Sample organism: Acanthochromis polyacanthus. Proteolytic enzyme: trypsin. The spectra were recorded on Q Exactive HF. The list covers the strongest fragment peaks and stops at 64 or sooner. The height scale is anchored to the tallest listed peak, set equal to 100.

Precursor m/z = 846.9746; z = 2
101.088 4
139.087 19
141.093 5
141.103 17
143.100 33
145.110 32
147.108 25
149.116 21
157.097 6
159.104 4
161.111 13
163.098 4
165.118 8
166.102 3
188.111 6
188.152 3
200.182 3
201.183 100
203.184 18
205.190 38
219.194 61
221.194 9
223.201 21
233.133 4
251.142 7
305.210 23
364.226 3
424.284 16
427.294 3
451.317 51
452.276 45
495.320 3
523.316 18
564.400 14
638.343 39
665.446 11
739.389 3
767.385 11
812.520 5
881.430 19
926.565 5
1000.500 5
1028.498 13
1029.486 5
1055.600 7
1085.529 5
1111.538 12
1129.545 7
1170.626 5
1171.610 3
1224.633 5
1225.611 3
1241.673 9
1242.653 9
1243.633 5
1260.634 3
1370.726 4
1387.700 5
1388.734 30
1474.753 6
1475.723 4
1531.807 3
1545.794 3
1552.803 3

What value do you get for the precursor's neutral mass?
1691.935 Da, calculated as (m/z − 1.00728) × 2.

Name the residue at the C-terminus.
K (lysine).

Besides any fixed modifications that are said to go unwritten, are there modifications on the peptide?
Yes, namely an iTRAQ 8-plex tag on the N-terminus and an iTRAQ 8-plex tag on K9.

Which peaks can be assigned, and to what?
y1 (451.32); y2 (564.40); y3 (665.45); y4 (812.52); y5 (926.57); y6 (1055.60); y7 (1170.63); y8 (1241.67); b1 (452.28); b2 (523.32); b3 (638.34); b4 (767.39); b5 (881.43); b6 (1028.50); b7 (1129.55); b7-H2O (1111.54); b8-NH3 (1225.61); a1 (424.28); a2 (495.32); a4 (739.39); a6 (1000.50); intact tag (305.21)

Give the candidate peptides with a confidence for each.
[iTRAQ8plex]-FADENFTLK[iTRAQ8plex]
Posterior probability: 99%

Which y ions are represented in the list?
y1, y2, y3, y4, y5, y6, y7 and y8.

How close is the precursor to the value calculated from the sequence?
Theoretical m/z 846.9745; mass error +0.1 ppm.

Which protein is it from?
Peptidyl-prolyl cis-trans isomerase (A0A3Q1GLX8), residues 83 to 91.